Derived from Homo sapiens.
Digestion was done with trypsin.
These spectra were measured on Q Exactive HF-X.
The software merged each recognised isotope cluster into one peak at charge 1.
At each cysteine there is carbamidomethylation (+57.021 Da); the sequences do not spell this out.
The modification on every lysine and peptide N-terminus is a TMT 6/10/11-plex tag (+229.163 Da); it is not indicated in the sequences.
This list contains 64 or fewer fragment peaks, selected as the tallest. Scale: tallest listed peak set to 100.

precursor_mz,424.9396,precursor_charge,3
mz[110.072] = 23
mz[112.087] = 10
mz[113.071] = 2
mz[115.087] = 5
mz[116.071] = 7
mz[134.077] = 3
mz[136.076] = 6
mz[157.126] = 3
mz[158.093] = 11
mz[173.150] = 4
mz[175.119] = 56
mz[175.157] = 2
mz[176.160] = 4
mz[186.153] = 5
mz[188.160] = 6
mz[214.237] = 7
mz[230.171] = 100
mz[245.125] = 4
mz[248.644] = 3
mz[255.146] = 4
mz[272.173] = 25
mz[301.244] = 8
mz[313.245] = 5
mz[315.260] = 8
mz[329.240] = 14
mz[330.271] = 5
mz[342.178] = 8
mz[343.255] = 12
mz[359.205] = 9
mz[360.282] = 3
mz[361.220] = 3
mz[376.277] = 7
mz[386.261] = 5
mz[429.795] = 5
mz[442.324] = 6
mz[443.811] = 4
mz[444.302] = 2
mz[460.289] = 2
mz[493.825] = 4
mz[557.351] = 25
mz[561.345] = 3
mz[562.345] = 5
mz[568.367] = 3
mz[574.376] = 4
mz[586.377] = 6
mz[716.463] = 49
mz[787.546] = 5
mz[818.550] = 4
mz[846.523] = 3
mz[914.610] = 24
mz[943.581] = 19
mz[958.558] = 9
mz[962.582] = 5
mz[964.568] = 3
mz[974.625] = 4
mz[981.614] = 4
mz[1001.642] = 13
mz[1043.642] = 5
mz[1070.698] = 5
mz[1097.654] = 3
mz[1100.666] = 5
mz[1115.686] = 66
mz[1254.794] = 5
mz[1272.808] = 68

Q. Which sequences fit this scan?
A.
- VLDKPSR 0.95

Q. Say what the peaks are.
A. immonium R-NH3 = 112.087, y_1-NH3 = 158.093, y_1 = 175.119, intact tag = 230.171, y_2-NH3 = 245.125, a_1 = 301.244, b_1 = 329.240, y_3-NH3 = 342.178, y_3 = 359.205, b_2 = 442.324, b_3 = 557.351, int(LDK) = 586.377, y_4 = 716.463, b_4 = 914.610, precursor = 1272.808

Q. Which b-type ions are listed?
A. b1, b2, b3 and b4.

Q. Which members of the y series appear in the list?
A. y1, y3 and y4.